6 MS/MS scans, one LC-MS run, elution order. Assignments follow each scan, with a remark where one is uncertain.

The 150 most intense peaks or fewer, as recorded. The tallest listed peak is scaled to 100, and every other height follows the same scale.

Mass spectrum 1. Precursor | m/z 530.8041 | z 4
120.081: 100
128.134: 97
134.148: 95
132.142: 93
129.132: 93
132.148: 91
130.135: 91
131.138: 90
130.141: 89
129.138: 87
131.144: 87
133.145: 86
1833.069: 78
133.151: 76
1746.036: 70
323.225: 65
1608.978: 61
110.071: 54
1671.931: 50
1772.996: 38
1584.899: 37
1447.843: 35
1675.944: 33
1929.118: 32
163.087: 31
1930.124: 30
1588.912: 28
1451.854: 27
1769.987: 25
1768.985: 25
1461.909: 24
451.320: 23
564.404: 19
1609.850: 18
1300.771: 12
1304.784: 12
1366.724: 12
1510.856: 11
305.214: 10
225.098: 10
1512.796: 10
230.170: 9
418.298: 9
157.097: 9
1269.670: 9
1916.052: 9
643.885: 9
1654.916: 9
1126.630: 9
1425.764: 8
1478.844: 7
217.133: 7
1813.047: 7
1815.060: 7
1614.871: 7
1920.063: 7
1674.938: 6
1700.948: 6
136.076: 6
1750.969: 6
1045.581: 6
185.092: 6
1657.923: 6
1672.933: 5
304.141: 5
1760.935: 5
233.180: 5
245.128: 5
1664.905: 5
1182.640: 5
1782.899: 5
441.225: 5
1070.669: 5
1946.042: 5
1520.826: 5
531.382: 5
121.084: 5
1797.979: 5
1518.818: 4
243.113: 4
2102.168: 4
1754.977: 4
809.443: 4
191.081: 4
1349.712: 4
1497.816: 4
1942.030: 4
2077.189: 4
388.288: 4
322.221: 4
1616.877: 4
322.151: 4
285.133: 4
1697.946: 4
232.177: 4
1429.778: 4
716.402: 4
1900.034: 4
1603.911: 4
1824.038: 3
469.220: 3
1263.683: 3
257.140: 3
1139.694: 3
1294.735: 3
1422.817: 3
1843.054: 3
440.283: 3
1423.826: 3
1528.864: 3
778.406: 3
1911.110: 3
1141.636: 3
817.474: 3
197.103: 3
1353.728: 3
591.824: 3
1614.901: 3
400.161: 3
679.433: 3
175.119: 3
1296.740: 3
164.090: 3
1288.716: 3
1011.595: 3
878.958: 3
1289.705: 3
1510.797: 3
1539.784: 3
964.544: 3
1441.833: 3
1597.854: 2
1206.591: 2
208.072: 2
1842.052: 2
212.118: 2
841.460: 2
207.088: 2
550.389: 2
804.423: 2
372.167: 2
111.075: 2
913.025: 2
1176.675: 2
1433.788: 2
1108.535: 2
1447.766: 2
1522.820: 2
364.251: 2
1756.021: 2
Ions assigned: none made
Assignment: no confident match

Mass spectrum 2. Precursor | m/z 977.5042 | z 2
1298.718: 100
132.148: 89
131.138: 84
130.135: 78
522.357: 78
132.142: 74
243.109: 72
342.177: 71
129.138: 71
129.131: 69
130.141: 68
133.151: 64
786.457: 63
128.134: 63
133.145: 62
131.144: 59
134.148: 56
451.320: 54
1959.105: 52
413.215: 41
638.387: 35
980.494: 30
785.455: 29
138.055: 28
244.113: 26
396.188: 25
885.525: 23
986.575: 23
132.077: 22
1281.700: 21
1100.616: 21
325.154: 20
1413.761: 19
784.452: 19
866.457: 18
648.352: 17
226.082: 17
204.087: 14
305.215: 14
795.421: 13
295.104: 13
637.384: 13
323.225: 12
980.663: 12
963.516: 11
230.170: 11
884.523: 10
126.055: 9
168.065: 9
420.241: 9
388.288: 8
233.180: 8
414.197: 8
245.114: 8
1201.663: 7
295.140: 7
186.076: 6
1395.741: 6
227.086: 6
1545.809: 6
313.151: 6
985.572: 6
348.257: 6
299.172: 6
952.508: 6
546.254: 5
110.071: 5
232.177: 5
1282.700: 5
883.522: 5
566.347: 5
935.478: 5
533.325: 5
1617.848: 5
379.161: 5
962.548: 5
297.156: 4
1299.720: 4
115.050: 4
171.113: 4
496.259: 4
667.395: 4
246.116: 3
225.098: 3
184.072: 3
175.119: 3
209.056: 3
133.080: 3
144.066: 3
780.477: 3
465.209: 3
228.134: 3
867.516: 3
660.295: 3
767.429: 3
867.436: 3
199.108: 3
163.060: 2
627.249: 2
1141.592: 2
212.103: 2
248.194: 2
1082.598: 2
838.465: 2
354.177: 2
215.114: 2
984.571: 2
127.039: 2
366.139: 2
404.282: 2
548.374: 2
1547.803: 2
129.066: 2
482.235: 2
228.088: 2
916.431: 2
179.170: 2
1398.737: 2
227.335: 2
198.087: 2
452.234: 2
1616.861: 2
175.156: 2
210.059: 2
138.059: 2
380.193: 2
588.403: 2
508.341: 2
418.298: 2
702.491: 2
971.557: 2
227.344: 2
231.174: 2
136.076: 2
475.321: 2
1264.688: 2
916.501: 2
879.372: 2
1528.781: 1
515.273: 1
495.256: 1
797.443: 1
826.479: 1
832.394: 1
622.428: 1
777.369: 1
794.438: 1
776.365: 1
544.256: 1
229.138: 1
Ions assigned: none made
Assignment: unknown

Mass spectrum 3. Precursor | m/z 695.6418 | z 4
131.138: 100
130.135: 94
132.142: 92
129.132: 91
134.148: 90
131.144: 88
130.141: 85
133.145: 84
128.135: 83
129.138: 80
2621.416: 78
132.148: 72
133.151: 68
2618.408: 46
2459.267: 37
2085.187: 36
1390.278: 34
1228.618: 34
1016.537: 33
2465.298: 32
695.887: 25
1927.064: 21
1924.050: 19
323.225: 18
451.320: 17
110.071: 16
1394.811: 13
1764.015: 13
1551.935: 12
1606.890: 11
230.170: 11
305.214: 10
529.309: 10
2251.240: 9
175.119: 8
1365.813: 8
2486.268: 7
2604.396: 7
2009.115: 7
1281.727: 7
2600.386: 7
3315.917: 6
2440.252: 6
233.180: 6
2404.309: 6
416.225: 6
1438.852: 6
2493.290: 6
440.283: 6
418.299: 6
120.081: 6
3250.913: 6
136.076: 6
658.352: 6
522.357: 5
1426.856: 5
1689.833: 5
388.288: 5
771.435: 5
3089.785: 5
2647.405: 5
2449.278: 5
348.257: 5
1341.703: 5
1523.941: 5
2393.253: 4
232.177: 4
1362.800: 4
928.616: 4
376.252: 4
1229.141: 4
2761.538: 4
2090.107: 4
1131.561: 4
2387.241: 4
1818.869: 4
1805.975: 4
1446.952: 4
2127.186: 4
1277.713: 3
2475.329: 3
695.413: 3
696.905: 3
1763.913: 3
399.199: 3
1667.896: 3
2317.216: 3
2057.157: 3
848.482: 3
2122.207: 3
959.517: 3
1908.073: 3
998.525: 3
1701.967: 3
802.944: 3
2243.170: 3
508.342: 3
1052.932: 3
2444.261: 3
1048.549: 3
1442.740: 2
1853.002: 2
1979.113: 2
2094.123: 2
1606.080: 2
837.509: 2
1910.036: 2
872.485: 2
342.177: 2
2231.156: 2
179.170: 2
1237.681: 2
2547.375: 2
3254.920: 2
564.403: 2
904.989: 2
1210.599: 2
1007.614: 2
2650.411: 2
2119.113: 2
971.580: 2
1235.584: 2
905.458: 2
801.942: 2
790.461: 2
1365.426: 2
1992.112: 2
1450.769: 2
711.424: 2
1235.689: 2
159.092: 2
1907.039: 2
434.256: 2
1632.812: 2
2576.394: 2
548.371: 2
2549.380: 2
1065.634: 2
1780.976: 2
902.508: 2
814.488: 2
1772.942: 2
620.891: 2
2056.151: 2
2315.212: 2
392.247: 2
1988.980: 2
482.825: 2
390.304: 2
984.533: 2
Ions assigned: none made
Assignment: no peptide assigned

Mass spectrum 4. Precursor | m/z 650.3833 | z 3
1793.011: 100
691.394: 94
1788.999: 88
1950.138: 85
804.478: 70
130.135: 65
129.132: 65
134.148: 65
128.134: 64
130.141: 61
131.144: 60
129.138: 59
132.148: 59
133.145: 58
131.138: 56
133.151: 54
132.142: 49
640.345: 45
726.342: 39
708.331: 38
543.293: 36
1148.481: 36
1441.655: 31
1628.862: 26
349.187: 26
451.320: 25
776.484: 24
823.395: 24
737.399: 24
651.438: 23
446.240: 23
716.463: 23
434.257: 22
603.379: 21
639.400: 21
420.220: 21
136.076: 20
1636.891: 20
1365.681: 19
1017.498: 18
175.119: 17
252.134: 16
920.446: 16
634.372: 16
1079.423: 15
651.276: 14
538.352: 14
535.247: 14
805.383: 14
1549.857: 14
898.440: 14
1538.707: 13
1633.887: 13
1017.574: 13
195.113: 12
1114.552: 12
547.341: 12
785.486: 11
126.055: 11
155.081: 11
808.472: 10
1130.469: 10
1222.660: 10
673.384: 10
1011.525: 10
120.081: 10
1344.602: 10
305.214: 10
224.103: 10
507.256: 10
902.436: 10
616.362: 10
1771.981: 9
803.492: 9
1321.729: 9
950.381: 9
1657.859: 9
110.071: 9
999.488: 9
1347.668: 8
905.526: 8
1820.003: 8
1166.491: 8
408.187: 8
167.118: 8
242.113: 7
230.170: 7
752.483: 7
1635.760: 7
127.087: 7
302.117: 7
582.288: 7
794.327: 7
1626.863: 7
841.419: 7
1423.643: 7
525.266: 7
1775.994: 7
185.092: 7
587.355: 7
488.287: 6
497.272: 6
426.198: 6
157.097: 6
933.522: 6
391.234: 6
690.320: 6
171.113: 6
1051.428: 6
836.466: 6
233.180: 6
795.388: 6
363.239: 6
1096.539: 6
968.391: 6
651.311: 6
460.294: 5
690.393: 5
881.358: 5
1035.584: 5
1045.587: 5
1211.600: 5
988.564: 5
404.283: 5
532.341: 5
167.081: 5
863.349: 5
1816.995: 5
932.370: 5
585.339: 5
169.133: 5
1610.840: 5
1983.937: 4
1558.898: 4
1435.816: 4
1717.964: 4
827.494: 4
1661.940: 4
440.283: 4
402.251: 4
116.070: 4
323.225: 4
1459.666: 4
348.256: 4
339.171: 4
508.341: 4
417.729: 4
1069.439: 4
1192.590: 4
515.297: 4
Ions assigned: none made
Assignment: unknown

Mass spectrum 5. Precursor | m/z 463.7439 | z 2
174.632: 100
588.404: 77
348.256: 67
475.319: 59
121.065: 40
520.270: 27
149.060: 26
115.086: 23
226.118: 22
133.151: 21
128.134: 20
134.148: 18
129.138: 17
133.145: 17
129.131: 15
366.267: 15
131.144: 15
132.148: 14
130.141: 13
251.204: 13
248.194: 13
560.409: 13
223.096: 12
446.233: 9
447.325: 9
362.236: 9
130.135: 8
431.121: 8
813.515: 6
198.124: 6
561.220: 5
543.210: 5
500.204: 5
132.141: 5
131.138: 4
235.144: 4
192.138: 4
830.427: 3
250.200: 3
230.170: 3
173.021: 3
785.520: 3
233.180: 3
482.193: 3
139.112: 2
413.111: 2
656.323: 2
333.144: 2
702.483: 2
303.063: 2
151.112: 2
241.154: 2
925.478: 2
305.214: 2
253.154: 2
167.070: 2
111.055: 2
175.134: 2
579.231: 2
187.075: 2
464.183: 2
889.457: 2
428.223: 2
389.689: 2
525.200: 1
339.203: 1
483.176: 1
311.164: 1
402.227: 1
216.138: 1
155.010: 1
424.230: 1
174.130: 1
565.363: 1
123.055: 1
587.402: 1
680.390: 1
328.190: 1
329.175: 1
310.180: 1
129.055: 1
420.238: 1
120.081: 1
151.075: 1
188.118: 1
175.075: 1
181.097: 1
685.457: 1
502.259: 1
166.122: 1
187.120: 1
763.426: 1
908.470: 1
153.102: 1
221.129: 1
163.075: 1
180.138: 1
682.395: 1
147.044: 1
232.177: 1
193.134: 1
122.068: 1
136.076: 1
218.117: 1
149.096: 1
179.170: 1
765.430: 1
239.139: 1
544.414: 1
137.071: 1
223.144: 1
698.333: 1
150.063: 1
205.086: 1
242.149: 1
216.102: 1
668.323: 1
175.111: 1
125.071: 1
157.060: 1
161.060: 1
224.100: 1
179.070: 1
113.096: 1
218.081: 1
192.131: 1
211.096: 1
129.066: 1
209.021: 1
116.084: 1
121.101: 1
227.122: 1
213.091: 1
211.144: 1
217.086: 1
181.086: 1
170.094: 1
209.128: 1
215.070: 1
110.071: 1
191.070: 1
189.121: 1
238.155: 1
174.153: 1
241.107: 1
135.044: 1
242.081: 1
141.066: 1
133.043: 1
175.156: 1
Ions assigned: none made
Assignment: unknown

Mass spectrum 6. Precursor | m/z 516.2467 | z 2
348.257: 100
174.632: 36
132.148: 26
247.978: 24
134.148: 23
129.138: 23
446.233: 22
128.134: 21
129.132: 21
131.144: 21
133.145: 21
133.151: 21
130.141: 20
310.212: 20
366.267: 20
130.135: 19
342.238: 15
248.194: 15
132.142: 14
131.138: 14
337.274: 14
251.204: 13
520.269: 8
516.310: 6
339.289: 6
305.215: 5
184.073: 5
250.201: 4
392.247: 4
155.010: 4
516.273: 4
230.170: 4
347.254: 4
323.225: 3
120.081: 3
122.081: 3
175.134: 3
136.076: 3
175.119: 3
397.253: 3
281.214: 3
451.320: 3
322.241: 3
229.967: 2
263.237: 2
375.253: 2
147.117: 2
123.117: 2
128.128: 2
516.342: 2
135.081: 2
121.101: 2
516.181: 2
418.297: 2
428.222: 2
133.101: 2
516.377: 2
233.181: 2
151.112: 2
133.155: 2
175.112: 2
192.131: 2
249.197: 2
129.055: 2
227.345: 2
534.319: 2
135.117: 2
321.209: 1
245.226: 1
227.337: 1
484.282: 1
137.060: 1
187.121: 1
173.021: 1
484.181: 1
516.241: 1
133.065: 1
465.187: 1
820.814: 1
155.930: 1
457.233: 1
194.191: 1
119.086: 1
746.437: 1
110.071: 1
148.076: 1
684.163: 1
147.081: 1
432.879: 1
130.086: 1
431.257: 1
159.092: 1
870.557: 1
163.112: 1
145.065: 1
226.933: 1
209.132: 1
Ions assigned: none made
Assignment: no reliable match

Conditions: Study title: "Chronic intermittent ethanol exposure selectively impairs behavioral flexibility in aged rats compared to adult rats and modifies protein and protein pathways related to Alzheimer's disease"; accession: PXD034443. The analysed material came from Rattus norvegicus. Recorded for this sample: material: hippocampus; time: aged (70 weeks old at start); tmt mix: ethanol gavage and water gavage rats; fraction: 20. The protease used was trypsin. For these measurements the instrument was Q Exactive HF.